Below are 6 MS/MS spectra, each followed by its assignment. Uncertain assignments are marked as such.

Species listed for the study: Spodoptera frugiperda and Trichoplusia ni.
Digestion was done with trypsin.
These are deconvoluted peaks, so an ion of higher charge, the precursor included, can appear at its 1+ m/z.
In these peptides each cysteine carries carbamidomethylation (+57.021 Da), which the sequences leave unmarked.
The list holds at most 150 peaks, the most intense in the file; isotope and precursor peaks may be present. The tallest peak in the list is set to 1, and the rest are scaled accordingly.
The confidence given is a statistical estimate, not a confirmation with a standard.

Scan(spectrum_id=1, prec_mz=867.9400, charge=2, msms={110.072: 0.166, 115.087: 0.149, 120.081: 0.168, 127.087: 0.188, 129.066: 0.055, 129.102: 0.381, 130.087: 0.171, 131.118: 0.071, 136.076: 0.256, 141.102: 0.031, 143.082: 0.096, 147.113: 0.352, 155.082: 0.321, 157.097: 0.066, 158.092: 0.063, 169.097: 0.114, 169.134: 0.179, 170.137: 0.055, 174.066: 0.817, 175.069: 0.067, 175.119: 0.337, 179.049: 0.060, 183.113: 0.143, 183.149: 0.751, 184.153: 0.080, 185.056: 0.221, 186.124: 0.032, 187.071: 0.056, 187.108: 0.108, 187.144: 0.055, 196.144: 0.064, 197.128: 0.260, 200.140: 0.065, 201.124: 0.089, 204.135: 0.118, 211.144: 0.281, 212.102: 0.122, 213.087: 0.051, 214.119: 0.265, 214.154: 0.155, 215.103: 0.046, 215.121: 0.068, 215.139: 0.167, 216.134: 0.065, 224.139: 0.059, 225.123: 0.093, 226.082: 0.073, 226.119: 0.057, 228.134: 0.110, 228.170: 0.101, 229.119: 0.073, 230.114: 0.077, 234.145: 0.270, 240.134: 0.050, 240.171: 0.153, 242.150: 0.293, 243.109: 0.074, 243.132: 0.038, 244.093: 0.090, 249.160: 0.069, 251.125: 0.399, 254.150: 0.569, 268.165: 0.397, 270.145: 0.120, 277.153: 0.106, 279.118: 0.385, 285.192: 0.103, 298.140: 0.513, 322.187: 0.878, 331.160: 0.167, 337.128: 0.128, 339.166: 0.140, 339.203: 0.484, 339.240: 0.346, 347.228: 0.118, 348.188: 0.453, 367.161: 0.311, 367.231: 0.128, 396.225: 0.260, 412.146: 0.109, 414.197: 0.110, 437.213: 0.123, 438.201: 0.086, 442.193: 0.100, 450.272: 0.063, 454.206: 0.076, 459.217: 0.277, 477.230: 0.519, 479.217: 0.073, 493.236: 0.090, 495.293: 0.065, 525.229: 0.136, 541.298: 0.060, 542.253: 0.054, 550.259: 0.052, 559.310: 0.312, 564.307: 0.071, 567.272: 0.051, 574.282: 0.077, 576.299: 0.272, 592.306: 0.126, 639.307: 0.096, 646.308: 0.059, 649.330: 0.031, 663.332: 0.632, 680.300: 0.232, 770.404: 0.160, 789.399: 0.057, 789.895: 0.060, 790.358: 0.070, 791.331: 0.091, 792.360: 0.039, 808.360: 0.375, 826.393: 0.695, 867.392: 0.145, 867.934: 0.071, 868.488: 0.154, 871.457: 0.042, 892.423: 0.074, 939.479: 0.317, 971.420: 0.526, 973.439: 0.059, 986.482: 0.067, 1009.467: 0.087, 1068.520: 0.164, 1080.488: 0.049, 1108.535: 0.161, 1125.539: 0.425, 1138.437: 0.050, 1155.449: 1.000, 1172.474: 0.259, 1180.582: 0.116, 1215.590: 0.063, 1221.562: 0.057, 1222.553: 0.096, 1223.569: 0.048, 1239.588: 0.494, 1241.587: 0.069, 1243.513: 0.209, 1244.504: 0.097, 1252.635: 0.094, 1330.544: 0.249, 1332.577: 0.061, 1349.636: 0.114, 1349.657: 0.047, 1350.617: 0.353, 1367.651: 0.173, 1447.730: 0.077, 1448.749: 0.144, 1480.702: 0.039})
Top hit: VGPLQNGEIYSVENSK with an M+1 precursor
Confidence: near certain, 99%
Other contenders: n/a
Modified residues: none; Molecular formula: C75H120N20O27; Matched intensity: 36%; Taxon: Spodoptera frugiperda
Assigned peaks:
826.393: y7
663.332: y6
254.150: b3
477.230: y4
1239.588: y11
339.203: int. PLQ
348.188: y3
1125.539: y10
268.165: int. GPL
129.102: a2
1350.617: y12-NH3
147.113: y1
339.240: a4
939.479: y8
459.217: y4-H2O
576.299: y5
234.145: y2
396.225: int. GPLQ
136.076: imm Y
1367.651: y12
130.087: y1-NH3
331.160: y3-NH3
1068.520: y9
367.231: b4
592.306: b6-NH3
1349.636: y12-H2O
414.197: int. NGEI
1222.553: y11-NH3
639.307: int. PLQNGE
479.217: int. YSVE
157.097: b2
495.293: b5
216.134: y2-H2O
789.895: y14^2 M+1
646.308: y6-NH3
789.399: y14^2
649.330: b7-NH3

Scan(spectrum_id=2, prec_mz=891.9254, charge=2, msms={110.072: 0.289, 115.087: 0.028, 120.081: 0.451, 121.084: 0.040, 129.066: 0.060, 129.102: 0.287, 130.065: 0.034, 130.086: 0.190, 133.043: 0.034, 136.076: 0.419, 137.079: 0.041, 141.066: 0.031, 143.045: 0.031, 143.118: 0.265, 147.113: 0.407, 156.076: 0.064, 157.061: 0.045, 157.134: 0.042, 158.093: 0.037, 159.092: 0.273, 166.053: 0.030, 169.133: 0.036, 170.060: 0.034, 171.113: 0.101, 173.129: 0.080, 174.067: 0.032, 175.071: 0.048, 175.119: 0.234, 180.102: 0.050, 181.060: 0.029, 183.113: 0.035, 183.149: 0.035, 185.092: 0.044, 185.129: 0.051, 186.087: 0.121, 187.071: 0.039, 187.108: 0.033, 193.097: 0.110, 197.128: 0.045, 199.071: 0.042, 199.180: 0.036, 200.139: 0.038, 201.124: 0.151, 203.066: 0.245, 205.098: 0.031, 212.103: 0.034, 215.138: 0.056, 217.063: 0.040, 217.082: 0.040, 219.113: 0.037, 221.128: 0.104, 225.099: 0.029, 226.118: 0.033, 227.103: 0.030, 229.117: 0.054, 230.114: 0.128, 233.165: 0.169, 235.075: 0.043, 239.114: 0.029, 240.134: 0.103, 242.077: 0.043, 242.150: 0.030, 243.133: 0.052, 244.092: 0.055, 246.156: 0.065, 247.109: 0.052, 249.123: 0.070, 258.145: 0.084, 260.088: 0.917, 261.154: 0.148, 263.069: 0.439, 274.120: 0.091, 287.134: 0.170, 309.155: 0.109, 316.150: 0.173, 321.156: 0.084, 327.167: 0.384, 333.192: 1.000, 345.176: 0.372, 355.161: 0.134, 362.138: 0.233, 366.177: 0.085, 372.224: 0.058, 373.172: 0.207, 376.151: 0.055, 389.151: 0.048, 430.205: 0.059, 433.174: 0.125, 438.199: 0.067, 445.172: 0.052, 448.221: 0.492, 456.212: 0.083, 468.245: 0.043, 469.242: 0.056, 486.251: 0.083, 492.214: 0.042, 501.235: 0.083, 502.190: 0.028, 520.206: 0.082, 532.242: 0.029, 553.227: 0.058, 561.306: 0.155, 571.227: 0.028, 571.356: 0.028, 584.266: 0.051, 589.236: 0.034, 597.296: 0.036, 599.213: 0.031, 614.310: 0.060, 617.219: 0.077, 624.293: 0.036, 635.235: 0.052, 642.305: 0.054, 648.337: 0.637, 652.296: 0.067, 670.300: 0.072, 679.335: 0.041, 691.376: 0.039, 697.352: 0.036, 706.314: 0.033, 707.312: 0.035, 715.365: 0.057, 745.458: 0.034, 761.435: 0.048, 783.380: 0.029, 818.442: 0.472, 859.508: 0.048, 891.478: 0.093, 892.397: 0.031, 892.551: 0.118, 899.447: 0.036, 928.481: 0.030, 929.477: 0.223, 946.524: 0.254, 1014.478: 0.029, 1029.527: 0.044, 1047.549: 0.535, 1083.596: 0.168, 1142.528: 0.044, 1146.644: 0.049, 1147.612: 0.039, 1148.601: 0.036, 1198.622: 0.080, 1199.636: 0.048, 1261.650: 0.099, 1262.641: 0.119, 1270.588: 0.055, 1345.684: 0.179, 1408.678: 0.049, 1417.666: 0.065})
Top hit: SDGIM[Oxidation]DVTQGISIDWK with an M+2 precursor
Confidence: near certain, 99%
Other contenders: n/a
Modified residues: oxidation on M5; Molecular formula: C76H121N19O28S; Matched intensity: 57%
Assigned peaks:
333.192: y2
260.088: b3
648.337: y5
1047.549: y9
448.221: y3
818.442: y7
263.069: int. M[Oxidation]D
147.113: y1
345.176: a4
129.102: y1-H2O
159.092: imm W
143.118: int. GI-CO
203.066: b2
362.138: int. M[Oxidation]DV
929.477: y8-NH3
373.172: b4
130.086: y1-NH3
316.150: int. DVT
287.134: int. TQG
561.306: y4
201.124: int. VT
355.161: b4-H2O
230.114: int. TQ
433.174: int. DGIM[Oxidation]
186.087: int. QG
240.134: int. GIS-H2O
171.113: int. GI
1261.650: y11
258.145: int. GIS
456.212: b5-CH4SO
520.206: b5
173.129: int. VT-CO
617.219: b6-H2O
670.300: b7-CH4SO
430.205: y3-H2O
376.151: int. IM[Oxidation]D
229.117: int. ID
635.235: b6
1408.678: y12
175.071: a2
235.075: int. M[Oxidation]D-CO
242.077: b3-H2O
492.214: a5
158.093: int. QG-CO
183.113: int. VT-H2O
212.103: int. TQ-H2O
928.481: y8-H2O

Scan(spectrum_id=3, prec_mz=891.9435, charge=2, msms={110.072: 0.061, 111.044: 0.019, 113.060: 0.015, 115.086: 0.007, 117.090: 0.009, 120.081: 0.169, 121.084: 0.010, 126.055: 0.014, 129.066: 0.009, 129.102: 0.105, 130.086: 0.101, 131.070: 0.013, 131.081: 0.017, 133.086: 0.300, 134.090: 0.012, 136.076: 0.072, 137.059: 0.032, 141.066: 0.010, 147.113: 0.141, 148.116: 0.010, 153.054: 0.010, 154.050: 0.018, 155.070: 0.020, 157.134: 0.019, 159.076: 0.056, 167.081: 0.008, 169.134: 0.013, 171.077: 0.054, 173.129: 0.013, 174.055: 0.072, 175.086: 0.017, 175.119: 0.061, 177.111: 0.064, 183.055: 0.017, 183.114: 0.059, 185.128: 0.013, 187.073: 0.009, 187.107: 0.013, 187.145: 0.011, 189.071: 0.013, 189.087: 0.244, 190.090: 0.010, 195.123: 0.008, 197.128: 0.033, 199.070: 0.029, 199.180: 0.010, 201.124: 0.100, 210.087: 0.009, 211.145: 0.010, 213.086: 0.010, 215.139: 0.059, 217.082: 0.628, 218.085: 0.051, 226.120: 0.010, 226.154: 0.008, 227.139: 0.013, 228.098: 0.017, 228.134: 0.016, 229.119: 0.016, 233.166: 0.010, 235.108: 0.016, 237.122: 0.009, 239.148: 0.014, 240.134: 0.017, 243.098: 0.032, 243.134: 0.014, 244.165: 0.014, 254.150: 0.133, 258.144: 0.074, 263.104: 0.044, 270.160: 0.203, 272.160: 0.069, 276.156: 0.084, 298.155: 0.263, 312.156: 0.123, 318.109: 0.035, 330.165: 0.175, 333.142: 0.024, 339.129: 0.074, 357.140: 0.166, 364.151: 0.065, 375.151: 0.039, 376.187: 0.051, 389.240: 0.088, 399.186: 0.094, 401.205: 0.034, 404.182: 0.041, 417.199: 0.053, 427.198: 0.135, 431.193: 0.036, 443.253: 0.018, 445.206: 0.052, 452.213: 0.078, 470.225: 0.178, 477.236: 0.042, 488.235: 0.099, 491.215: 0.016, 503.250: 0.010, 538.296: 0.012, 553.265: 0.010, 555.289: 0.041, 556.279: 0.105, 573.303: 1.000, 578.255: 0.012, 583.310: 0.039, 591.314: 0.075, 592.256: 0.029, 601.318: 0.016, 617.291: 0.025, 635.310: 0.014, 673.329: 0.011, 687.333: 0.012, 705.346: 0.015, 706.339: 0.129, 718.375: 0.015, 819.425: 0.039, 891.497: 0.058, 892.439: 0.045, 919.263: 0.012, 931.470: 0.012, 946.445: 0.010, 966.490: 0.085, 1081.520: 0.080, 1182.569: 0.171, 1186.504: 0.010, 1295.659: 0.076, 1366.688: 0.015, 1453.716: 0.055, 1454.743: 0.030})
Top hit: SEISALTDFLDW[Oxidation]LEK
Confidence: very likely, 90%
Other contenders: n/a
Modified residues: oxidation on W12; Molecular formula: C81H123N17O28; Matched intensity: 68%; Taxon: Spodoptera frugiperda
Assigned peaks:
573.303: y4-H2O
217.082: b2
189.087: a2
470.225: b5-H2O
330.165: b3
1182.569: y9
120.081: imm F
147.113: y1
427.198: int. W[Oxidation]LE-H2O
254.150: int. ISA-H2O
706.339: y5
312.156: b3-H2O
129.102: y1-H2O
130.086: y1-NH3
201.124: int. IS
488.235: b5
399.186: b4-H2O
389.240: y3
966.490: y7
276.156: y2
1081.520: y8
1295.659: y10
591.314: y4
258.144: y2-H2O
272.160: int. ISA
364.151: int. TDF
183.114: int. IS-H2O
215.139: int. LT
159.076: int. SA
1453.716: y12
417.199: b4
445.206: int. W[Oxidation]LE
218.085: b2 M+1
376.187: int. DFL
263.104: int. DF
477.236: int. LTDF
819.425: y6
583.310: b6-H2O
431.193: int. LDW[Oxidation]
318.109: int. DW[Oxidation]
401.205: int. EISA
197.128: int. LT-H2O
199.070: b2-H2O
157.134: int. AL-CO
131.081: int. SA-CO
491.215: int. DFLD
601.318: b6
235.108: int. DF-CO
229.119: int. LD
1366.688: y11
243.134: int. EI
173.129: int. IS-CO
185.128: int. AL
187.145: int. LT-CO
190.090: a2 M+1
946.445: b9-H2O
121.084: imm F M+1
148.116: y1 M+1
141.066: int. SA-H2O

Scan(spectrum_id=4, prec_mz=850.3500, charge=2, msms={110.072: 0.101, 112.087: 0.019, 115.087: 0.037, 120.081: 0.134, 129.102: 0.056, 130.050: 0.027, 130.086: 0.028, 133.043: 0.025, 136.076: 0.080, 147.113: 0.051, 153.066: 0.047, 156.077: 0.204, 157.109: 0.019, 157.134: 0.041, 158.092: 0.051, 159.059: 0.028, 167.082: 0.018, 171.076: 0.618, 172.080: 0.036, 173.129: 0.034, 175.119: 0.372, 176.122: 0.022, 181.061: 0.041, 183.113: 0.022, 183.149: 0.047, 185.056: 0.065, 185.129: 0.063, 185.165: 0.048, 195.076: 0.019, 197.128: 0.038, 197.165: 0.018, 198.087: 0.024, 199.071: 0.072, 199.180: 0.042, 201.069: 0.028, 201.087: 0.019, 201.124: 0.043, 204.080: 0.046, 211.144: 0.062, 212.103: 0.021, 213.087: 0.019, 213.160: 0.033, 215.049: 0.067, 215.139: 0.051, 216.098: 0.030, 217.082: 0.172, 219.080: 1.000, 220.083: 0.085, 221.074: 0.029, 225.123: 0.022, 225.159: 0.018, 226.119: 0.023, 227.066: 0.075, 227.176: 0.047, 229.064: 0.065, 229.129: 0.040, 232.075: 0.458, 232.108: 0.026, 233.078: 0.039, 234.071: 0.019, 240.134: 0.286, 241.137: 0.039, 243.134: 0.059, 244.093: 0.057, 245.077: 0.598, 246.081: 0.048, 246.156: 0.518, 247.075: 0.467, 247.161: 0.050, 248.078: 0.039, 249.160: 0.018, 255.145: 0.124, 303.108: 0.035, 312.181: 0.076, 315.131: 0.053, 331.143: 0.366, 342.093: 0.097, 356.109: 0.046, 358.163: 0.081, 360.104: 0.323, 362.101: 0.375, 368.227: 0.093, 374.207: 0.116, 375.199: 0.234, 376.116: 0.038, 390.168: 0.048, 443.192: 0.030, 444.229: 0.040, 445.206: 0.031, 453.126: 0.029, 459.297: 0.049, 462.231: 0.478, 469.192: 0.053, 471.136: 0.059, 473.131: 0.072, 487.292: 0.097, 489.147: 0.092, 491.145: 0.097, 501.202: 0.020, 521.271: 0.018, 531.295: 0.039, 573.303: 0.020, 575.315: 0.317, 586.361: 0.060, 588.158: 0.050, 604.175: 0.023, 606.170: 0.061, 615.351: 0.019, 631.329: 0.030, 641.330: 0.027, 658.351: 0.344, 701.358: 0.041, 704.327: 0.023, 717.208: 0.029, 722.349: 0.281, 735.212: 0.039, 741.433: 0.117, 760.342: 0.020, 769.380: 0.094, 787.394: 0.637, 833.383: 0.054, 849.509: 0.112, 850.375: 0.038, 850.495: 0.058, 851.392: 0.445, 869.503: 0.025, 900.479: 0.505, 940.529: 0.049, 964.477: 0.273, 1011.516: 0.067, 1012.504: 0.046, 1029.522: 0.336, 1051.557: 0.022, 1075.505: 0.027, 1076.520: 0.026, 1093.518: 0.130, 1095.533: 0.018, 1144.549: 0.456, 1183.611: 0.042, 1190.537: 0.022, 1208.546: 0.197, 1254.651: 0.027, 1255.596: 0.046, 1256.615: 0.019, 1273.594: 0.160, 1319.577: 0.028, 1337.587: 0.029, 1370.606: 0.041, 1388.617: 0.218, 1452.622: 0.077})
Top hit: DMDEDELEM[Oxidation]LSEAR with an M+1 precursor
Confidence: near certain, 99%
Other contenders: n/a
Modified residues: oxidation on M9; Molecular formula: C66H107N17O31S2; Matched intensity: 55%
Assigned peaks:
219.080: a2
787.394: y7-CH4SO
246.156: y2
900.479: y8-CH4SO
462.231: y4
247.075: b2
1144.549: y10-CH4SO
362.101: b3
175.119: y1
658.351: y6-CH4SO
1029.522: y9-CH4SO
360.104: int. DED
575.315: y5
722.349: y6
964.477: y8
375.199: y3
1388.617: y12-CH4SO
1208.546: y10
1273.594: y11-CH4SO
1093.518: y9
491.145: b4
342.093: int. DED-H2O
489.147: int. DEDE
220.083: a2 M+1
358.163: int. DEL
1452.622: y12
473.131: b4-H2O
229.064: b2-H2O
606.170: b5
833.383: y7-H2O
158.092: y1-NH3
247.161: y2 M+1
588.158: b5-H2O
390.168: int. LEM[Oxidation]
229.129: y2-NH3
248.078: b2 M+1
735.212: b6
376.116: int. MDE
445.206: y4-NH3
717.208: b6-H2O
1337.587: y11
1319.577: y11-H2O
1075.505: y9-H2O
1190.537: y10-H2O
176.122: y1 M+1
157.109: y1-H2O
112.087: imm R-NH3

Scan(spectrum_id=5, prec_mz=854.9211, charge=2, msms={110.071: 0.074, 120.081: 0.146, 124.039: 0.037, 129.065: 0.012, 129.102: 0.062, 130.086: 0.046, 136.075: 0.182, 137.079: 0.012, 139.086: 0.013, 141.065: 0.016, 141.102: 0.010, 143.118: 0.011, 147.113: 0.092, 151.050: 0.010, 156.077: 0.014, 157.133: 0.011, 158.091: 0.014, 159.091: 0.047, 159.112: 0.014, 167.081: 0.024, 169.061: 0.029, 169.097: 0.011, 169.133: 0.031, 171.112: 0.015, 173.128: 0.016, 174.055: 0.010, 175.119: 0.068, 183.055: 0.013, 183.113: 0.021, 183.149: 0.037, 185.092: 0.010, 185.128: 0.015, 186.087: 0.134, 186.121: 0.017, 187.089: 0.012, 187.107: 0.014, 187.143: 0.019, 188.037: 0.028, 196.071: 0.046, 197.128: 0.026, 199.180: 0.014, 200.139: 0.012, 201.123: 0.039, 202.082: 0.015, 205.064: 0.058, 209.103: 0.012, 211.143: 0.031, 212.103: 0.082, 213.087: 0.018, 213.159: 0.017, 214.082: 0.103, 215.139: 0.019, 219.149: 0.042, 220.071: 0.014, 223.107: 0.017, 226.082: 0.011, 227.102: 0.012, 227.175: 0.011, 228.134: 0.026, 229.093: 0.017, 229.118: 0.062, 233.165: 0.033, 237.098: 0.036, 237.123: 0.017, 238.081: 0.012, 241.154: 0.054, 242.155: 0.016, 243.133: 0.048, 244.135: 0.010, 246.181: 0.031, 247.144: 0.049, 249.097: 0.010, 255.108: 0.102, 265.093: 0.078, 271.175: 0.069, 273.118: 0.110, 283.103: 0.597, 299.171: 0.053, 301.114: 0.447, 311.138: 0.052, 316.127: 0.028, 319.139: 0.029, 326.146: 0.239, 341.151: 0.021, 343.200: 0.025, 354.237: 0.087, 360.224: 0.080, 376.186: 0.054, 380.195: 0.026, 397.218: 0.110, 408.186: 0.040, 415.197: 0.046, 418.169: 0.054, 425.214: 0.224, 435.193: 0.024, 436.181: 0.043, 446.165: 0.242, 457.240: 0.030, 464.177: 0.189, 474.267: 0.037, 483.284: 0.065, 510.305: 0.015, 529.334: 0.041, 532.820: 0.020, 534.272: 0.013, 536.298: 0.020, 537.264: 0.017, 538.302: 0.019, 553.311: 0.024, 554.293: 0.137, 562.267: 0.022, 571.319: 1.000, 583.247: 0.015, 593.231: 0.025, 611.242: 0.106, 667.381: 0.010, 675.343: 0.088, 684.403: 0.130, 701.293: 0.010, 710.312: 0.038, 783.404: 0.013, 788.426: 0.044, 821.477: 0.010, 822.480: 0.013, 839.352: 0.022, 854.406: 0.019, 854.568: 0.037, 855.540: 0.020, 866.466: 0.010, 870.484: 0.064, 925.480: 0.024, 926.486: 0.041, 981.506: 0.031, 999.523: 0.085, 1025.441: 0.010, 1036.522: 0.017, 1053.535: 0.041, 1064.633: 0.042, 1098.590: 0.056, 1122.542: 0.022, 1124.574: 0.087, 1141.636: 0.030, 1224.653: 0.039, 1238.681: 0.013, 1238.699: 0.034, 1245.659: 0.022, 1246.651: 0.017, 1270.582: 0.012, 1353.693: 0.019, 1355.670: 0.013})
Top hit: [Formyl]-NSSFFVEWIPNNVK
Confidence: very likely, 85%
Other contenders: n/a
Modified residues: formylation on the N-terminus; Molecular formula: C80H113N19O23; Matched intensity: 42%
Assigned peaks:
571.319: y5
446.165: b4-H2O
326.146: int. PNN
425.214: int. PNNV
464.177: b4
120.081: imm F
554.293: y5-NH3
684.403: y6
611.242: b5
147.113: y1
999.523: y8
360.224: y3
870.484: y7
129.102: y1-H2O
1098.590: y9
376.186: int. FVE
159.091: imm W
130.086: y1-NH3
415.197: int. VEW
436.181: a4
710.312: b6
474.267: y4
981.506: y8-H2O
246.181: y2
457.240: y4-NH3
343.200: y3-NH3
593.231: b5-H2O
562.267: int. FVEW
839.352: b7
1245.659: y10
202.082: a2
583.247: a5
667.381: y6-NH3
1025.441: b8

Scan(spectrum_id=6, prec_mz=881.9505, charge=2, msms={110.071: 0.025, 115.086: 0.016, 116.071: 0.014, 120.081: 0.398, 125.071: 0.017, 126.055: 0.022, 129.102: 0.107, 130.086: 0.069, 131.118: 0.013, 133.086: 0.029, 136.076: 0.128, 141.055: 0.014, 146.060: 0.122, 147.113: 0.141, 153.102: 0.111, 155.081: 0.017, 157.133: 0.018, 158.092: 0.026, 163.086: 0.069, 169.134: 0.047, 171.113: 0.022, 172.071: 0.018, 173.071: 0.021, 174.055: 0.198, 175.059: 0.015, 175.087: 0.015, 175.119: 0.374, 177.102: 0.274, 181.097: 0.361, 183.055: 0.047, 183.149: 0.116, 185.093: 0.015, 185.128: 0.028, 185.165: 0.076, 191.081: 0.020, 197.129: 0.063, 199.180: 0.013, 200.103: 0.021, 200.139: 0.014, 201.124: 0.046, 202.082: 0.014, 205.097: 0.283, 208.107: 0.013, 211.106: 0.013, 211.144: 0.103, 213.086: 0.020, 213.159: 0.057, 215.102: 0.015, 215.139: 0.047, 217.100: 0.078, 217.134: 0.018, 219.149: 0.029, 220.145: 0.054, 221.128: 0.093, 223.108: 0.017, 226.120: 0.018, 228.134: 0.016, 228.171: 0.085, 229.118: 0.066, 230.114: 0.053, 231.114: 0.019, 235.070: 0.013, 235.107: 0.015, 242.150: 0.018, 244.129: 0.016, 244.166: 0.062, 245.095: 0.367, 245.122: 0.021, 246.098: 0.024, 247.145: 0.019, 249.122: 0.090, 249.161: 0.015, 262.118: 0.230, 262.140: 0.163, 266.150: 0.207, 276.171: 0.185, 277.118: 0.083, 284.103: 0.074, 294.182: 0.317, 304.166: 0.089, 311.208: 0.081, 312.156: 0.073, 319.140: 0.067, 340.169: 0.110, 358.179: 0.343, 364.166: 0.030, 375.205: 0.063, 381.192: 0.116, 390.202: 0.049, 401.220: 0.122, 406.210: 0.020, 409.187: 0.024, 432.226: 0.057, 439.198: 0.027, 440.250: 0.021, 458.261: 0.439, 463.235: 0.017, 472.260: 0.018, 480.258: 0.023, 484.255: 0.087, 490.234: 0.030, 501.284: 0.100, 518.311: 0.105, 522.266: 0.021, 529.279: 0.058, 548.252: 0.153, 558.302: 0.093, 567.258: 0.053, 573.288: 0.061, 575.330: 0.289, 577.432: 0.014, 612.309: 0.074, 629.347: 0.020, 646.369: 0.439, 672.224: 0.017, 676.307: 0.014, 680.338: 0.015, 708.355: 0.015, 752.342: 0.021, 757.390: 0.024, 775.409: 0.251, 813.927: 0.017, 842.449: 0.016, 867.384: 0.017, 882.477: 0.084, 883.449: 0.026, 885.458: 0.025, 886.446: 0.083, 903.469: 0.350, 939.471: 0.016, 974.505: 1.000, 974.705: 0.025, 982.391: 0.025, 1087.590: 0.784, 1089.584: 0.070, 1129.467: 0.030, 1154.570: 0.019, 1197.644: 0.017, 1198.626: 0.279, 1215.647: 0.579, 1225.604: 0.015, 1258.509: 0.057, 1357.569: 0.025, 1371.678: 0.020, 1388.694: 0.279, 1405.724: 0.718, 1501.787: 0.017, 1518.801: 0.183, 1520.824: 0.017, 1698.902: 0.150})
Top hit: M[Oxidation]PLW[Trp->Kynurenin]QLAQEAGPFVR
Confidence: likely, 80%
Other contenders: MP[Oxidation]LW[Trp->Kynurenin]QLAQEAGPFVR (long shot, 5%)
Assigned peaks, assuming the first:
974.505: y9
1087.590: y10
1405.724: y12
1215.647: y11
646.369: y6
120.081: imm F
175.119: y1
245.095: b2
181.097: b2-CH4SO
903.469: y8
358.179: b3
294.182: b3-CH4SO
575.330: y5
1388.694: y12-NH3
1198.626: y11-NH3
775.409: y7
276.171: int. LW[Trp->Kynurenin]-CO
1518.801: y13
548.252: b4
401.220: int. PLW[Trp->Kynurenin]
183.149: int. PL-CO
340.169: b3-H2O
518.311: y4
211.144: int. PL
501.284: y4-NH3
558.302: y5-NH3
304.166: int. LW[Trp->Kynurenin]
484.255: b4-CH4SO
886.446: y8-NH3
217.100: a2
319.140: int. W[Trp->Kynurenin]Q
529.279: int. PLW[Trp->Kynurenin]Q
432.226: int. LW[Trp->Kynurenin]Q
219.149: int. FV-CO
185.128: int. LA
158.092: y1-NH3
885.458: y8-H2O
246.098: b2 M+1
200.103: int. AQ
247.145: int. FV
157.133: int. LA-CO
226.120: int. AGP
242.150: int. QL
155.081: int. GP
1501.787: y13-NH3
1197.644: y11-H2O
676.307: b5